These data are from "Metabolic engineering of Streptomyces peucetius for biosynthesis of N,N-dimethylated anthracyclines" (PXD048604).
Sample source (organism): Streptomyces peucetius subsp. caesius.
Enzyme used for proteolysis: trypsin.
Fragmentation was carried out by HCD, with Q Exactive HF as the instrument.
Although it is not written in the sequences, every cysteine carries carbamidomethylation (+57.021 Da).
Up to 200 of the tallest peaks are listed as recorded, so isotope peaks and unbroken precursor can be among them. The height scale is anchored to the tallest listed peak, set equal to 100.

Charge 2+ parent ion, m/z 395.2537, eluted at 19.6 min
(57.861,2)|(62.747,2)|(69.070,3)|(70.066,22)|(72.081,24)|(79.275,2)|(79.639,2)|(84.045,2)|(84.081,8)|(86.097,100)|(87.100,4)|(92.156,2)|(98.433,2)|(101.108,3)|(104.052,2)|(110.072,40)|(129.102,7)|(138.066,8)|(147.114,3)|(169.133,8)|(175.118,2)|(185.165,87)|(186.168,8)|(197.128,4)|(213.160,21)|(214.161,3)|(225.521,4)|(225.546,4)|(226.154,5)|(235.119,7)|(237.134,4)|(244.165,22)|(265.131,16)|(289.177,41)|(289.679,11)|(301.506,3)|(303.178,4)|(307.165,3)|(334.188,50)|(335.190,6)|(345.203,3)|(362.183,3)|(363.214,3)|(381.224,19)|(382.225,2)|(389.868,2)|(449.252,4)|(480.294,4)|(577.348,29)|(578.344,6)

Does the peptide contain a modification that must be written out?
No, none to report.

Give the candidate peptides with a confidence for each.
IVPVHPK
Match confidence: very strong

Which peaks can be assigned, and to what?
147.114 is y1 | 244.165 is y2 | 381.224 is y3 | 480.294 is y4 | 577.348 is y5 | 289.177 is y5²⁺ | 213.160 is b2 | 129.102 is y1-H2O | 226.154 is y2-H2O | 363.214 is y3-H2O | 185.165 is a2 | 169.133 is internal VP-CO | 197.128 is internal VP | 235.119 is internal HP | 237.134 is internal VH | 334.188 is internal PVH | 70.066 is imm(P) | 72.081 is imm(V) | 84.081 is imm(K-NH3) | 86.097 is imm(L/I) | 101.108 is imm(K) | 110.072 is imm(H) | 87.100 is imm(L/I) isotope | 186.168 is a2 isotope | 214.161 is b2 isotope | 289.679 is y5²⁺ isotope | 335.190 is internal PVH isotope | 382.225 is y3 isotope